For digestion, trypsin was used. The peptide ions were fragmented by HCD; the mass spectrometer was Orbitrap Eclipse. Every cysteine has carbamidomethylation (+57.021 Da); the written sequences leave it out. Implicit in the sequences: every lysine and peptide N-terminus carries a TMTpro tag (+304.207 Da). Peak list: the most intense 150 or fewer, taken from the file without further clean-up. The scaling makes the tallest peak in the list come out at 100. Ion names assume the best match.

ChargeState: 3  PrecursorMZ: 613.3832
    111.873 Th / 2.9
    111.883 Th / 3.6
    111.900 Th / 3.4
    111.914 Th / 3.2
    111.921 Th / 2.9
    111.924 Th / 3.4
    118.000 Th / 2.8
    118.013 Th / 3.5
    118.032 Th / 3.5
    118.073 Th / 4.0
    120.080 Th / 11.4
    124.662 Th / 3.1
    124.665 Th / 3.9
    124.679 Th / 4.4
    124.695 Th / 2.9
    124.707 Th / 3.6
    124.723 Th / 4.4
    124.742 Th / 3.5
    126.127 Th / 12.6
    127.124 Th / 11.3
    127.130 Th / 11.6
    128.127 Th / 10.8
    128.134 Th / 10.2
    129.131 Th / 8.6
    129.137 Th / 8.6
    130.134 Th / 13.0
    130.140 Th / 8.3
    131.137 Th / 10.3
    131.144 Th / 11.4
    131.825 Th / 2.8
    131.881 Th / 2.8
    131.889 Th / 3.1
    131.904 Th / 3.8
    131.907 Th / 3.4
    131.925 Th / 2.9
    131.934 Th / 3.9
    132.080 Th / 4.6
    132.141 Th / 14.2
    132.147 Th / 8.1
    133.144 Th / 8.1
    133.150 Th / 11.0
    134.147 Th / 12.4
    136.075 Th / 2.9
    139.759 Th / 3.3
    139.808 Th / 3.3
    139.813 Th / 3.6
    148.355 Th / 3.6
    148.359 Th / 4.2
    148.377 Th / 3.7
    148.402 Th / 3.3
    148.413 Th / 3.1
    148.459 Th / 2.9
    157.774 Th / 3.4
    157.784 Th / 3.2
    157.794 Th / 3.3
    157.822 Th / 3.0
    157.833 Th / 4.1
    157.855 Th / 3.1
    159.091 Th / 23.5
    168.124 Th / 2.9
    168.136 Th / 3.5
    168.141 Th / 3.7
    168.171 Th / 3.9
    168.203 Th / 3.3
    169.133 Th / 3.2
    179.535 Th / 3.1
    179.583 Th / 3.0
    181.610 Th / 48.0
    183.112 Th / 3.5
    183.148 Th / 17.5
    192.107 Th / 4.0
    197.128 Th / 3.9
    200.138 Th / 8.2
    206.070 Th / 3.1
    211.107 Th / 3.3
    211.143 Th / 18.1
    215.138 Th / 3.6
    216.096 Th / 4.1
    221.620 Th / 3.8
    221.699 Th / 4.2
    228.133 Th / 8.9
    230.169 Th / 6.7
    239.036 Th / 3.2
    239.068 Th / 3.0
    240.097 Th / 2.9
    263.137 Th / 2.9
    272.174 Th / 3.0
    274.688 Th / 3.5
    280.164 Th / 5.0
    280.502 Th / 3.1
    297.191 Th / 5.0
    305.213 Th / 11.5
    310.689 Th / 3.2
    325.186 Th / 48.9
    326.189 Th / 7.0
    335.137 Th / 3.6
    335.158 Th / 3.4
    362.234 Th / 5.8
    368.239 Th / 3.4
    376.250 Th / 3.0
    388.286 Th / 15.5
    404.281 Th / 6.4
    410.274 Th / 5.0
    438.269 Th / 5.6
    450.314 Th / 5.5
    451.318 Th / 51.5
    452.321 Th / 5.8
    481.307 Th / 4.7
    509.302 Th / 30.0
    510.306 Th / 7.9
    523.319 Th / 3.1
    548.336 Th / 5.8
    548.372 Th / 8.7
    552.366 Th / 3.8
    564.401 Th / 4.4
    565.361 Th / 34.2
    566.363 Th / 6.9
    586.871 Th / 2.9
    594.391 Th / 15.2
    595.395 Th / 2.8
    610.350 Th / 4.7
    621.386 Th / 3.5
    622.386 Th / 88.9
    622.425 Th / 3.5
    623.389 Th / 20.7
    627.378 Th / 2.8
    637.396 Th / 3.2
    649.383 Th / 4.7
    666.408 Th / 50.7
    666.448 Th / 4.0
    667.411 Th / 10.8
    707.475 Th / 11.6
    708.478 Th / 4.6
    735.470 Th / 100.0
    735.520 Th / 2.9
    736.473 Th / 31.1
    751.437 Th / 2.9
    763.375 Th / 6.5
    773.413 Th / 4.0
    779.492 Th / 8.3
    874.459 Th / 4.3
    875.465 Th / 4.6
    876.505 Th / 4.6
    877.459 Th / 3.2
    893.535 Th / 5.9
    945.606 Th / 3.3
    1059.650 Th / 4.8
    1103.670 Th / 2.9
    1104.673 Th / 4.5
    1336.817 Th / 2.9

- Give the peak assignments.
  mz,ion
120.08,imm F
126.13,tag reporter
127.12,tag reporter
127.13,tag reporter
128.13,tag reporter
128.13,tag reporter
129.13,tag reporter
129.14,tag reporter
130.13,tag reporter
130.14,tag reporter
131.14,tag reporter
131.14,tag reporter
132.14,tag reporter
132.15,tag reporter
133.14,tag reporter
133.15,tag reporter
134.15,tag reporter
183.15,int(IP-CO)
197.13,int(IT-H2O)
200.14,int(LN-CO)
211.14,int(IP)
215.14,int(IT)
216.10,int(TN)
228.13,int(LN)
305.21,tag ion
325.19,int(PLN)
326.19,int(PLN) M+1
362.23,b(1)
438.27,y(5)-H2O++
451.32,y(1)
452.32,y(1) M+1
481.31,a(2)
509.30,b(2)
510.31,b(2) M+1
548.34,y(2)-NH3
565.36,y(2)
566.36,y(2) M+1
594.39,a(3)
595.40,a(3) M+1
622.39,b(3)
623.39,b(3) M+1
649.38,y(3)-NH3
666.41,y(3)
667.41,y(3) M+1
707.48,a(4)
708.48,a(4) M+1
735.47,b(4)
736.47,b(4) M+1
779.49,y(4)
876.51,y(5)-NH3
893.54,y(5)
945.61,b(6)
1059.65,b(7)
1103.67,y(7)

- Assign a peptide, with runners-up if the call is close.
  GFLIPLNITNK (confidence 99%)

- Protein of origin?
  Zinc finger protein 518A (ZNF518A, Q6AHZ1), residues 937 to 947.

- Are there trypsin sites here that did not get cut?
  Zero missed sites.

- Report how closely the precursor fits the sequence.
  Referenced to the computed m/z of 613.3847, the error is -2.4 ppm.

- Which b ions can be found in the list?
  b1, b2, b3, b4, b6 and b7.